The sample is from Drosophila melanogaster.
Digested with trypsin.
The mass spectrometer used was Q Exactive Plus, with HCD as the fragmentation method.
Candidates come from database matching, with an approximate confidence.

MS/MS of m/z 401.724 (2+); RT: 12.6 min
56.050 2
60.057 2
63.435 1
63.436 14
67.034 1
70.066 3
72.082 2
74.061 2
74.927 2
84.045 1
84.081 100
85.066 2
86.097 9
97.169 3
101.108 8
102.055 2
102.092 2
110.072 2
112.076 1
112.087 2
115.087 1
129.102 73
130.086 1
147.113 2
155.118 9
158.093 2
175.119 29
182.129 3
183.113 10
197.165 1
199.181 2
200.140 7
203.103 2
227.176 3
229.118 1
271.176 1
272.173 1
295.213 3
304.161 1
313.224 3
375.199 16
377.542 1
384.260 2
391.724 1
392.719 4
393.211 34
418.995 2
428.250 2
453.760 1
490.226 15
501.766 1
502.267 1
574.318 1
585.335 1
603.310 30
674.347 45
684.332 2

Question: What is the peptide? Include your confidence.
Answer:
#1 KAIDAER (99%)

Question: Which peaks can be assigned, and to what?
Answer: 84.045 imm(E-H2O), 84.081 imm(K-NH3), 86.097 imm(L/I), 101.108 a1, 102.055 imm(E), 112.087 imm(R-NH3), 158.093 y1-NH3, 175.119 y1, 182.129 b2-H2O, 183.113 b2-NH3, 200.140 b2, 229.118 internal ID, 295.213 b3-H2O, 304.161 y2, 313.224 b3, 375.199 y3, 392.719 p-H2O++, 393.211 p-NH3++, 428.250 b4, 490.226 y4, 603.310 y5, 674.347 y6